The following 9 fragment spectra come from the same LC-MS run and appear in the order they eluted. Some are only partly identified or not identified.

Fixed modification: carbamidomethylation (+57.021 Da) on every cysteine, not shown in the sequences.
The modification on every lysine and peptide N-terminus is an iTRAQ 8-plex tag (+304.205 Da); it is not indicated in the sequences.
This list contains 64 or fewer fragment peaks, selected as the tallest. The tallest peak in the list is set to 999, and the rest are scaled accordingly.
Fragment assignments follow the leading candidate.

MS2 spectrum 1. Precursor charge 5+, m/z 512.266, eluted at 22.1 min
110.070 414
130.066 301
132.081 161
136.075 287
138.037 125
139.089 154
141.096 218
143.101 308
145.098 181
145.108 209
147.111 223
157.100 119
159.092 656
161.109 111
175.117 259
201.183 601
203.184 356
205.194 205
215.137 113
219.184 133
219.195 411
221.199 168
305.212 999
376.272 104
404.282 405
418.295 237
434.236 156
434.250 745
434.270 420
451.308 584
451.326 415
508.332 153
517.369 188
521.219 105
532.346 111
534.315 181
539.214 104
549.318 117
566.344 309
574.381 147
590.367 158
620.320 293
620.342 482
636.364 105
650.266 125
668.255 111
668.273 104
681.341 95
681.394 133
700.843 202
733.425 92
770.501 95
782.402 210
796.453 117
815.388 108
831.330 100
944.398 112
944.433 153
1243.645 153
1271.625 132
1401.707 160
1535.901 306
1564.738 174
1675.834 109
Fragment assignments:
451.326  y(1)
566.344  y(2)
434.250  b(1)
620.342  b(2)
733.425  b(3)
1271.625  b(8)
700.843  b(9) 2+
549.318  y(2)-NH3
1243.645  a(8)
110.070  Imm-H
136.075  Imm-Y
159.092  Imm-W
305.212  whole tag
Matches:
#1 EWLESQGHEYIVTDDK (confidence 0.90)
Intensity explained: 33% | Cleavages seen: 7 of 15

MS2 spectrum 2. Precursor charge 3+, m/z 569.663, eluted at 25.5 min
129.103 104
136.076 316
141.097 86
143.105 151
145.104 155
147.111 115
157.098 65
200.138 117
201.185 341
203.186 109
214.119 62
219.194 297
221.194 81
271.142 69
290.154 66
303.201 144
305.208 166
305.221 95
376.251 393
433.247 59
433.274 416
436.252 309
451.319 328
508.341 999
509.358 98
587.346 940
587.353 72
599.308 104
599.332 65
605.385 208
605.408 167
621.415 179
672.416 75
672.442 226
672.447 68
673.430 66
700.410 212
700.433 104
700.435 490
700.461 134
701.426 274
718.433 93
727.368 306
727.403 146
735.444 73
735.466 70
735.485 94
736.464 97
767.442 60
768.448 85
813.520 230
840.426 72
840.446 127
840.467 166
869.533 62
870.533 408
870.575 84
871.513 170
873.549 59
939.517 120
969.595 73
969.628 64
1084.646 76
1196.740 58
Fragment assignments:
451.319  y(1)
508.341  y(2)
605.385  y(3)
303.201  y(3) 2+
768.448  y(4)
436.252  b(1)
599.308  b(2)
727.368  b(3)
840.467  b(4)
939.517  b(5)
136.076  Imm-Y
305.208  whole tag
Matches:
#1 MYQLVYPGK (confidence 0.99)
Intensity explained: 29% | Cleavages seen: 8 of 8
Probable co-eluting peptide: AGPGILGVNLGK (3+), giving b(4) 587.346, y(4) 735.466, b(7) 870.533, b(8) 969.595

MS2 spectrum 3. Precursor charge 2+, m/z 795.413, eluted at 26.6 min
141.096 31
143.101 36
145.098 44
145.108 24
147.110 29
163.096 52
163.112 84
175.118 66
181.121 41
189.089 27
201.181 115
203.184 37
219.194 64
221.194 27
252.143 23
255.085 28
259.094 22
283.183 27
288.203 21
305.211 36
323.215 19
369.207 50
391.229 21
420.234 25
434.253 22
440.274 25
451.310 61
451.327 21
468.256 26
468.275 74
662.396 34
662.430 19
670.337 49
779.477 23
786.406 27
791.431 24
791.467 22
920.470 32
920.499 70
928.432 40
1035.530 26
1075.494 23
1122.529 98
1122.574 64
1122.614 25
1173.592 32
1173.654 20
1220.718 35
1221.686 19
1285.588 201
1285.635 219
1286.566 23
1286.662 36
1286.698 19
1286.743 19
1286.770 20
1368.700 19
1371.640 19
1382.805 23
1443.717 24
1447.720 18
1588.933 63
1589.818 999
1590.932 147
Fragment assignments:
175.118  y(1)
288.203  y(2)
662.396  y(5)
791.431  y(6)
920.470  y(7)
1035.530  y(8)
1122.529  y(9)
468.275  b(1)
670.337  b(3)
928.432  b(5)
1075.494  b(6)
1285.588  b(8)-NH3
440.274  a(1)
786.406  parent-H2O 2+
1589.818  parent
305.211  whole tag
Matches:
#1 YSDEEFLNIR (confidence 0.99)
Intensity explained: 48% | Cleavages seen: 8 of 9

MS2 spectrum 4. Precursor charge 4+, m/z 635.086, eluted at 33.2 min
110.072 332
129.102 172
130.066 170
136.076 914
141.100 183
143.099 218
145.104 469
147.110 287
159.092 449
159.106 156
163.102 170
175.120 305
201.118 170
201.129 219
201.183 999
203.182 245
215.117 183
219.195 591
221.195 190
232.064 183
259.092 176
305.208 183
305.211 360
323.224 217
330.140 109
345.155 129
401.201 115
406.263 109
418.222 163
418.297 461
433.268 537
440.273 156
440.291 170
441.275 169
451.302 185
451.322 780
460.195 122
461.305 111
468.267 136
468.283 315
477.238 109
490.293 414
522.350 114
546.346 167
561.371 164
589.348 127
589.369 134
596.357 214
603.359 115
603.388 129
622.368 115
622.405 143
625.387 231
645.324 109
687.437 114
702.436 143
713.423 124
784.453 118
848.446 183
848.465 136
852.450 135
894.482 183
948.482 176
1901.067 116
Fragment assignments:
451.322  y(1)
433.268  b(1)
490.293  b(2)
589.369  b(3)
848.446  b(6)
561.371  a(3)
136.076  Imm-Y
Matches:
#1 QGVGSDVESIYVDDFGNK (confidence 0.90)
Intensity explained: 21% | Cleavages seen: 5 of 17

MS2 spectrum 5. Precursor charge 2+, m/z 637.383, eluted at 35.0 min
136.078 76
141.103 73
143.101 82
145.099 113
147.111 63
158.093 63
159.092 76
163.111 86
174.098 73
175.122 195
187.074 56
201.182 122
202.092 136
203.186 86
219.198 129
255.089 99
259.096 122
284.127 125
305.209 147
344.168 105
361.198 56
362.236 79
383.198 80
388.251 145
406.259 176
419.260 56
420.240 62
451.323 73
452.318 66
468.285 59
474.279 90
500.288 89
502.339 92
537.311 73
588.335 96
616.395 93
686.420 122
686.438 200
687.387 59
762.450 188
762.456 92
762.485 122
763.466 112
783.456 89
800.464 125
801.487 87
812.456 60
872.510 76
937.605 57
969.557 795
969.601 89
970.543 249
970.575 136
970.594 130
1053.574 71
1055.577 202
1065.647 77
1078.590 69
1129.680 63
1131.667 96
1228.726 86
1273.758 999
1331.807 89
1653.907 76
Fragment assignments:
175.122  y(1)
361.198  y(2)
474.279  y(3)
686.438  y(5)
872.510  y(7)
588.335  b(3)
687.387  b(4)
158.093  y(1)-NH3
344.168  y(2)-NH3
783.456  y(6)-H2O
1273.758  parent
159.092  Imm-W
Matches:
#1 PADVLLWR (confidence 0.85)
#2 other (confidence 0.15)
Intensity explained: 26% | Cleavages seen: 6 of 7

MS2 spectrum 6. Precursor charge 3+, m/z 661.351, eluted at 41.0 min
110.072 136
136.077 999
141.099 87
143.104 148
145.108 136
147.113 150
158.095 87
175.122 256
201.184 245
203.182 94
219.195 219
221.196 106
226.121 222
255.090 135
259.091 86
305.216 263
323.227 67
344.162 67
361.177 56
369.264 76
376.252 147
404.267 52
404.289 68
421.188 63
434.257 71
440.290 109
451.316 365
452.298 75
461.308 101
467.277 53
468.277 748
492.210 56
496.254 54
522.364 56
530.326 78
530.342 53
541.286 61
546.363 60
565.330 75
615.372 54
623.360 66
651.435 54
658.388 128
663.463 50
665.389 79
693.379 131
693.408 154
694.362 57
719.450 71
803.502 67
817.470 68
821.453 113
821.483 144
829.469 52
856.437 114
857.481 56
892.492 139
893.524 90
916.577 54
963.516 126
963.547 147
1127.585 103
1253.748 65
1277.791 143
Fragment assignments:
175.122  y(1)
530.326  y(4)
658.388  y(5)
821.453  y(6)
892.492  y(7)
963.516  y(8)
468.277  b(1)
565.330  b(2)
693.379  b(3)
856.437  b(4)
158.095  y(1)-NH3
665.389  a(3)
492.210  AYQE internal
136.077  Imm-Y
Matches:
#1 YPQYYAAYQELLR (confidence 0.99)
Intensity explained: 38% | Cleavages seen: 10 of 12

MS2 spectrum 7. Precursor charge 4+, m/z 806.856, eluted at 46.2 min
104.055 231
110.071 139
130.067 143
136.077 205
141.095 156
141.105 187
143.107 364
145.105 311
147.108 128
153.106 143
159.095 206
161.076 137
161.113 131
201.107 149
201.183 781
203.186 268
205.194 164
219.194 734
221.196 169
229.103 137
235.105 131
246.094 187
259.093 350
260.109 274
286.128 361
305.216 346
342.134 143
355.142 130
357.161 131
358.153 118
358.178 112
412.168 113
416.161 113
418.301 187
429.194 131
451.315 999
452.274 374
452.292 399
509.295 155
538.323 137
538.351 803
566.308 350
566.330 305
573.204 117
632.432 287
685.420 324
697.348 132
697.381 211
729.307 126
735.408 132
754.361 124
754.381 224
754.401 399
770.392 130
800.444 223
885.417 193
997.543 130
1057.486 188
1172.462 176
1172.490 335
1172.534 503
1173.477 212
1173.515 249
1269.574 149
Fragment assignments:
451.315  y(1)
538.351  y(2)
685.420  y(3)
800.444  y(4)
452.274  b(1)
509.295  b(2)
566.330  b(3)
754.381  b(5)
885.417  b(6)
1057.486  b(8)
1172.490  b(9)
1269.574  b(10)
538.323  a(3)
104.055  Imm-M
Matches:
#1 FGGMGMGDDPMGAMGAMGGMGGM(+15.99)DFSK (confidence 0.25)
#2 FGGMGMGDDPMGAMGAMGGM(+15.99)GGMDFSK (confidence 0.25)
#3 FGGMGMGDDPMGAMGAM(+15.99)GGMGGMDFSK (confidence 0.15)
#4 FGGMGMGDDPMGAM(+15.99)GAMGGMGGMDFSK (confidence 0.15)
#5 other (confidence 0.20)
Localization is not certain.

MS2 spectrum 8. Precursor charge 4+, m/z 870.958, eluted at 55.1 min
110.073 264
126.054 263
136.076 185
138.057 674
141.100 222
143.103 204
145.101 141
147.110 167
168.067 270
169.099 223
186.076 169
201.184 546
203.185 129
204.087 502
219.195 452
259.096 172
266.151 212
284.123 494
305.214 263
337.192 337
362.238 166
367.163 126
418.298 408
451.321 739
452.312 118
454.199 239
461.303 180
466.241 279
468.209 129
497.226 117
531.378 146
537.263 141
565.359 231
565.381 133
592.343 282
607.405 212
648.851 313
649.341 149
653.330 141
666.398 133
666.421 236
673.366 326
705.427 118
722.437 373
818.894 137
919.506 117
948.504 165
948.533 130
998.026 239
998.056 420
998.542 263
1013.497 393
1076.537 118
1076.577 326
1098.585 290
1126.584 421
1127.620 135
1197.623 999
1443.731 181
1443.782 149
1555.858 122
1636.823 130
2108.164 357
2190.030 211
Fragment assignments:
451.321  y(1)
565.359  y(2)
666.398  y(3)
418.298  b(1)
531.378  b(2)
1636.823  b(11)
818.894  b(11) 2+
1076.537  b(7)-NH3
2190.030  b(17)-H2O
110.073  Imm-H
136.076  Imm-Y
305.214  whole tag
Matches:
#1 LIDNFDAQYHDIANDGTVFTFLTNK (confidence 0.90)
Intensity explained: 18% | Cleavages seen: 6 of 24

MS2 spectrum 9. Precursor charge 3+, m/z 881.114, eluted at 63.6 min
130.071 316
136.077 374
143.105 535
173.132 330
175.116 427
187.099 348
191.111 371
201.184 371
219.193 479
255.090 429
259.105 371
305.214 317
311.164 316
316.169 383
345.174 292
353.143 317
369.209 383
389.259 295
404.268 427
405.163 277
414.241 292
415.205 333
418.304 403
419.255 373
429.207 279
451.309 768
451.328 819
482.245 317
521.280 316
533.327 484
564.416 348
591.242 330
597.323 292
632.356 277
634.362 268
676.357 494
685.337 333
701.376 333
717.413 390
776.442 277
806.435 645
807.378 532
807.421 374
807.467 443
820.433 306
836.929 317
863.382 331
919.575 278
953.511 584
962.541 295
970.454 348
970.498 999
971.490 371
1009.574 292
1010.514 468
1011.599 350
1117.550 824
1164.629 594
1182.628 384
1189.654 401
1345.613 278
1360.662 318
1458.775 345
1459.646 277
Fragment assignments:
175.116  y(1)
676.357  y(6)
970.454  y(8)
1117.550  y(9)
418.304  b(1)
533.327  b(2)
634.362  b(3)
806.435  b(5)
953.511  b(6)
1182.628  b(9)
130.071  y(2)-NH3 2+
807.378  y(14)-H2O 2+
717.413  b(4)-H2O
1164.629  b(9)-H2O
136.077  Imm-Y
Matches:
#1 IDTTAFGTAVENFYMTDAITR (confidence 0.90)
Intensity explained: 28% | Cleavages seen: 10 of 20

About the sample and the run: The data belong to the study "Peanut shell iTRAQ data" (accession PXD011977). Sample: Arachis hypogaea. Sample conditions: run type: fraction series; material: shell; extract: high-pH reversed-phase peptide fraction; itraq channels: mixed treatment conditions. The protease here was trypsin. Source instrument: TripleTOF 5600.